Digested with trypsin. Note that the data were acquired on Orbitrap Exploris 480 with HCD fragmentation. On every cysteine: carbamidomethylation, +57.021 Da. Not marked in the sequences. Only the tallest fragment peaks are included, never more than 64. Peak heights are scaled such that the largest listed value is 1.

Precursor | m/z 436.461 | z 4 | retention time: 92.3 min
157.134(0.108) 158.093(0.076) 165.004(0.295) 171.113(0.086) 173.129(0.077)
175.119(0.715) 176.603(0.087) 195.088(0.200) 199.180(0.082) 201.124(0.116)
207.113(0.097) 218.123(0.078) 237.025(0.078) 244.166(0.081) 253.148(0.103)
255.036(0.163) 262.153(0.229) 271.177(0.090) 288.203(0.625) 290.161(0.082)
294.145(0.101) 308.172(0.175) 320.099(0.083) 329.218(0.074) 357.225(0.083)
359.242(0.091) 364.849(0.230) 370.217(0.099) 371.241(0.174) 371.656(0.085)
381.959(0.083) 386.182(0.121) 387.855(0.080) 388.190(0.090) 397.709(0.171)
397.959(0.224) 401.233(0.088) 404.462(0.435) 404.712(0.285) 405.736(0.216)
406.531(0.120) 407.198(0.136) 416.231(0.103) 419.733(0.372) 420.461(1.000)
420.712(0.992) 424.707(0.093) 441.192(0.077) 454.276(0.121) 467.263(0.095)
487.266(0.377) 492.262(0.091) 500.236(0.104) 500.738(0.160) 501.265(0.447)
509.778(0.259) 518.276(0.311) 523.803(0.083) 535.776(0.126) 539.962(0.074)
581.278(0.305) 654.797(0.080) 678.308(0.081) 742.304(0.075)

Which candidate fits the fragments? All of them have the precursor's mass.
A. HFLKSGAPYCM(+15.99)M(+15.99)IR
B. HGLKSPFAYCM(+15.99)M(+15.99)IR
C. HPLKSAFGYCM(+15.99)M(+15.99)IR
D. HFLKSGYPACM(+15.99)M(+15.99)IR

Candidate B: HGLKSPFAYCM(+15.99)M(+15.99)IR.

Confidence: secure, 99%
Fragment annotation:
| m/z | ion |
|---|---|
| 175.119 | y1 |
| 288.203 | y2 |
| 218.123 | y3^2 |
| 742.304 | y5 |
| 371.656 | y5^2 |
| 195.088 | b2 |
| 308.172 | b3 |
| 262.153 | b5^2 |
| 419.733 | b8^2 |
| 501.265 | b9^2 |
| 581.278 | b10^2 |
| 387.855 | b10^3 |
| 654.797 | b11^2 |
| 158.093 | y1-17 |
| 271.177 | y2-17 |
| 371.241 | y3-64 |
| 518.276 | y4-64 |
| 678.308 | y5-64 |
| 290.161 | b3-18 |
| 253.148 | b5-18^2 |
| 492.262 | b9-18^2 |
| 420.461 | precursor-64^4 |
| 329.218 | int. LKS |
| 388.190 | b10^3 13C |
| 420.712 | precursor-64^4 13C |